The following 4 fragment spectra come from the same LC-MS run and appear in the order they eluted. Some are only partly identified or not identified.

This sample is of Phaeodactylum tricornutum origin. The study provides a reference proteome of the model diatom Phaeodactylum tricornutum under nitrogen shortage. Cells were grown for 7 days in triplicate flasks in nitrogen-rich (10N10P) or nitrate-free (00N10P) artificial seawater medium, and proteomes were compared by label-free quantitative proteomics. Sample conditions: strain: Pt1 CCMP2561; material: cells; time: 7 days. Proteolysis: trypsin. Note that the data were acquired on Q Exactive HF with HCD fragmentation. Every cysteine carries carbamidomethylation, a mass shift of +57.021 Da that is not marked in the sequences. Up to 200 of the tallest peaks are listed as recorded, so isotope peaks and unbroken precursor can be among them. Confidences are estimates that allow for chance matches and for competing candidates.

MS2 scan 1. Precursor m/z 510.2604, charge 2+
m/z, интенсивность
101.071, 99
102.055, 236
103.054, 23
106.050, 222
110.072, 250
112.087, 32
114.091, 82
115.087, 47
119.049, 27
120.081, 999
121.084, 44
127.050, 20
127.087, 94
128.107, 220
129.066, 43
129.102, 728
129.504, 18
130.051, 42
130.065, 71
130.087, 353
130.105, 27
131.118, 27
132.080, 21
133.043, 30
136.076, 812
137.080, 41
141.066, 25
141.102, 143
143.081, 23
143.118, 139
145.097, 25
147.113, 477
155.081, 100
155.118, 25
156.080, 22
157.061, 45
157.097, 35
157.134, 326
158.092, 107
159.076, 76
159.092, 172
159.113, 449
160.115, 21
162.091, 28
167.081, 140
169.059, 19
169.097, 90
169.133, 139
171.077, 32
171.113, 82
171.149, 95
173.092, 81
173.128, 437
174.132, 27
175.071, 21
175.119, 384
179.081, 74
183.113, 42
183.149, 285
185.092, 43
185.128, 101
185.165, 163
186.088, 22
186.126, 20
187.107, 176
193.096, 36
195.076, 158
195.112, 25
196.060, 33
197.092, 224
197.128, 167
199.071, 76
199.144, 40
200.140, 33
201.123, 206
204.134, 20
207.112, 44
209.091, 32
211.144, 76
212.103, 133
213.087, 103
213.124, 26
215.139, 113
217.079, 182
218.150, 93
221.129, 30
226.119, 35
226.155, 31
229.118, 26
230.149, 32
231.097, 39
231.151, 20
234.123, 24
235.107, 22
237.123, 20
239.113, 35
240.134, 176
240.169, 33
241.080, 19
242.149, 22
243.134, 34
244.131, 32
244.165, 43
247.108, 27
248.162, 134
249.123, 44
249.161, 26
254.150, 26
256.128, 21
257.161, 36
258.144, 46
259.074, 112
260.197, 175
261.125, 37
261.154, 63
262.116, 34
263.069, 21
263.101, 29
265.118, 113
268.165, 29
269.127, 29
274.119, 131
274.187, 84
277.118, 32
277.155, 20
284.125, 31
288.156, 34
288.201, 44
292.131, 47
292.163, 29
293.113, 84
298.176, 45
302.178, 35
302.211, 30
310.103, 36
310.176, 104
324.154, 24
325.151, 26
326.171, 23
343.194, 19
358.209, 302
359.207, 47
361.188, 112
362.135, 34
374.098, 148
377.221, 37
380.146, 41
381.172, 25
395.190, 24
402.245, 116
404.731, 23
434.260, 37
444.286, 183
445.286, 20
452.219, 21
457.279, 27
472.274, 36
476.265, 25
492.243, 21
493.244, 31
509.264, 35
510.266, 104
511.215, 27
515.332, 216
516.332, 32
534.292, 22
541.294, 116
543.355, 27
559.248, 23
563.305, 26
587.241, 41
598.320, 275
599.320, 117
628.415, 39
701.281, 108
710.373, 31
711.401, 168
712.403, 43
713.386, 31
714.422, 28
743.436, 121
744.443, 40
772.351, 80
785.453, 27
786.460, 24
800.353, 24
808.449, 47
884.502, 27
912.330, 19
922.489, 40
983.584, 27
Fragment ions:
101.07  imm. Q
102.06  a(1)
112.09  imm. R-NH3
158.09  y(1)-NH3
175.12  y(1)
213.09  b(2)-CH4SO
257.16  y(2)-NH3
259.07  b(2)-H2O
274.19  y(2)
374.10  b(3)-H2O
402.25  y(3)
510.27  prec++
515.33  y(4)
516.33  y(4) iso1
628.42  y(5)
743.44  y(6)
744.44  y(6) iso1
Suggested sequence: EM[+15.9949]DLLQVR
Conf.: highly likely, 90%
Could also be: -
Theoretical neutral mass: 1018.5117 Da | Precursor mass error: -5.4 ppm | Matched intensity: 12% | Protein's organism: Phaeodactylum tricornutum | Order not fixed by the main ion series: E1-M2

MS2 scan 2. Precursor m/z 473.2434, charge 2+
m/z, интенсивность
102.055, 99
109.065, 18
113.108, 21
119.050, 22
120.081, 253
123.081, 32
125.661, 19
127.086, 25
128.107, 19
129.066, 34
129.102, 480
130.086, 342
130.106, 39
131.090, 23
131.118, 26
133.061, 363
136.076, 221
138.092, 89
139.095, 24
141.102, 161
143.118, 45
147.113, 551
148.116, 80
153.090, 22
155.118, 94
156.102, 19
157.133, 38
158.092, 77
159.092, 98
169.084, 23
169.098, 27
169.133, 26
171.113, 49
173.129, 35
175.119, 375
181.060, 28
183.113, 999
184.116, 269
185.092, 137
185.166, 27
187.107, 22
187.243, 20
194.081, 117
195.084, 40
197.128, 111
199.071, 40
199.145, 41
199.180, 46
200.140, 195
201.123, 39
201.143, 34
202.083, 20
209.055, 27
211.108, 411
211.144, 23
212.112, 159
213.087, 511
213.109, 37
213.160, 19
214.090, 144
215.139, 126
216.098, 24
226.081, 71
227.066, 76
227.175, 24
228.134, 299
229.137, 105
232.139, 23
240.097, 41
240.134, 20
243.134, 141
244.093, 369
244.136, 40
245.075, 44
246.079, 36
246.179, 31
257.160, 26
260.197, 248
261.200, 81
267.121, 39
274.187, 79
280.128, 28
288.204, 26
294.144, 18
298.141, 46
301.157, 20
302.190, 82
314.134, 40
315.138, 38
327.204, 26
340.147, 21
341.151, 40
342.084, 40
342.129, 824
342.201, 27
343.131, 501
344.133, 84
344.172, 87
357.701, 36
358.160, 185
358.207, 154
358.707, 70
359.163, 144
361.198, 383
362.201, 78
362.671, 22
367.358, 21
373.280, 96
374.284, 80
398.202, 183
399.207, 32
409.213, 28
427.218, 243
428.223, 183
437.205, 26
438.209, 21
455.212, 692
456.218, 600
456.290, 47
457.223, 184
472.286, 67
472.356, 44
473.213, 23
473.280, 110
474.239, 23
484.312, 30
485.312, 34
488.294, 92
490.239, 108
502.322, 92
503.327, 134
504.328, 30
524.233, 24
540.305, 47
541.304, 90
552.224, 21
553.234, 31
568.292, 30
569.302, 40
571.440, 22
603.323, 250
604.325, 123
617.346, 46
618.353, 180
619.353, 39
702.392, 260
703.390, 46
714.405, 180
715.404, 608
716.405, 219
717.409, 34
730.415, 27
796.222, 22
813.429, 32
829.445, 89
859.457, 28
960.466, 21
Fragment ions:
102.06  imm. E
158.09  y(1)-NH3
159.09  imm. W
175.12  y(1)
216.10  a(2)
226.08  b(2)-H2O
227.07  b(2)-NH3
244.09  b(2)
344.17  y(2)-NH3
361.20  y(2)
362.20  y(2) iso1
490.24  y(3)
603.32  y(4)
604.33  y(4) iso1
702.39  y(5)
703.39  y(5) iso1
813.43  y(6)-NH3
Suggested sequence: DQVLEWR
Conf.: highly likely, 85%
Could also be: -
Theoretical neutral mass: 944.4716 Da | Precursor mass error: +0.7 ppm | Matched intensity: 14% | Protein's organism: Phaeodactylum tricornutum | Order not fixed by the main ion series: D1-Q2

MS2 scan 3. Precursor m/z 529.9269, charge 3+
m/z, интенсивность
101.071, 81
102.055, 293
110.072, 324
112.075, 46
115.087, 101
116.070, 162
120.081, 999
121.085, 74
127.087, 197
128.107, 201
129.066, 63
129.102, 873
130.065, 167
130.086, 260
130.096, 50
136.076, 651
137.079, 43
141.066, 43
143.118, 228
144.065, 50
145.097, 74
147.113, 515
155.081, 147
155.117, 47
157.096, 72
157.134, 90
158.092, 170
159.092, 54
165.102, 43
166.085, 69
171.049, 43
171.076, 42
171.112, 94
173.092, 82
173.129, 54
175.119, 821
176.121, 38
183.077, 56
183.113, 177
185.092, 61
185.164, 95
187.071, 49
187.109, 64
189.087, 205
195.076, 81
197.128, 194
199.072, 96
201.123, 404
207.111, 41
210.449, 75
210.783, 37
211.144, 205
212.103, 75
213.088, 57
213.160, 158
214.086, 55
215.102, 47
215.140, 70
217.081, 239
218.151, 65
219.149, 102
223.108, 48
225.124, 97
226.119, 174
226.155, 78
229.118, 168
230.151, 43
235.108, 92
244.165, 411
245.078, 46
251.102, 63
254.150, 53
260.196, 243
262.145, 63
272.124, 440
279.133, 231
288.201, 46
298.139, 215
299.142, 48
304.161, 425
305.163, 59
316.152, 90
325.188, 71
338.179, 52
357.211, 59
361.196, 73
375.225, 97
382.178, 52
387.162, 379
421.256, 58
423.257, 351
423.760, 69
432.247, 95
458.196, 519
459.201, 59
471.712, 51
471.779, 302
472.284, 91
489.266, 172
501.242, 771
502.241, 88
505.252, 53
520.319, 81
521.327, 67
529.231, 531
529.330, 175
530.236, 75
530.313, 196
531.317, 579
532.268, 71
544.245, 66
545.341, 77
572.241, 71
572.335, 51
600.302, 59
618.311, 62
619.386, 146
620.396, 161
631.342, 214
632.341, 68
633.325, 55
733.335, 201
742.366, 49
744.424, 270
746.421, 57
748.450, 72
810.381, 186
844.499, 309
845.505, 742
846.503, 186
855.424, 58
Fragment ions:
102.06  imm. E
110.07  imm. H
116.07  y(2)-NH3++
120.08  imm. F
121.09  imm. F iso1
129.10  y(1)-H2O
130.09  y(1)-NH3
147.11  y(1)
159.09  y(3)-H2O++
230.15  y(2)-H2O
235.11  a(2)
432.25  y(4)
489.27  y(5)
572.24  b(5)
600.30  y(6)-H2O
618.31  y(6)
733.34  y(7)
742.37  b(7)
855.42  b(8)
Suggested sequence: DFTHAIGIDEGPSTK
Conf.: highly likely, 90%
Could also be: -
Theoretical neutral mass: 1586.7577 Da | Precursor mass error: +0.8 ppm | Matched intensity: 21% | Protein's organism: Phaeodactylum tricornutum | Order not fixed by the main ion series: D1-A5, I6-G7, P12-T14

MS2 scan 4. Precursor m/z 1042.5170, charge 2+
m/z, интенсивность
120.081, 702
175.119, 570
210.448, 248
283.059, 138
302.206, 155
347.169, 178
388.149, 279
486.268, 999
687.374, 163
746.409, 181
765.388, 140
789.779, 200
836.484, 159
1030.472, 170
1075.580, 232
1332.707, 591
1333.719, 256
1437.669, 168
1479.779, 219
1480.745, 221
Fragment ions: no assignments
Suggested sequence: no confident match